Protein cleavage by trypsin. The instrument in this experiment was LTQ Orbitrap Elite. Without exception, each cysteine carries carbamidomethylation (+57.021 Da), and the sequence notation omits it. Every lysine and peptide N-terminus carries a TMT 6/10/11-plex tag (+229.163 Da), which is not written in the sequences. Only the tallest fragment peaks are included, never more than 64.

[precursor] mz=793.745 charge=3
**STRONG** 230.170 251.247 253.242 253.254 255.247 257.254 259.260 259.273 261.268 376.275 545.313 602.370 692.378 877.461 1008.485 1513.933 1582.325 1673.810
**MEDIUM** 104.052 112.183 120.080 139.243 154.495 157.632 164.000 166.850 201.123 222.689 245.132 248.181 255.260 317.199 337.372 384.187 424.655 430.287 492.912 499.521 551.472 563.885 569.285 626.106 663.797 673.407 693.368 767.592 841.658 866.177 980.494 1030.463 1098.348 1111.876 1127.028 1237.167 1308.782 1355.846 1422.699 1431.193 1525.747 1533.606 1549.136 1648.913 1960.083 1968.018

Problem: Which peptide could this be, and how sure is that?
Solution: {"SLDFQGMLEDLNNAPEK": "99%"}

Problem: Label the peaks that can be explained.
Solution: 602.370 -> y3; 877.461 -> b6; 230.170 -> whole tag; 545.313 -> b3; 376.275 -> y1; 692.378 -> b4; 673.407 -> y4; 104.052 -> M immonium; 120.080 -> F immonium; 317.199 -> b1; 430.287 -> b2

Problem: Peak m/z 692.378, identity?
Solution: At m/z 692.378 the ion is b4, which denotes the first 4 residues (SLDF), charge 1+.

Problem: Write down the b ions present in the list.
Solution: b1, b2, b3, b4 and b6.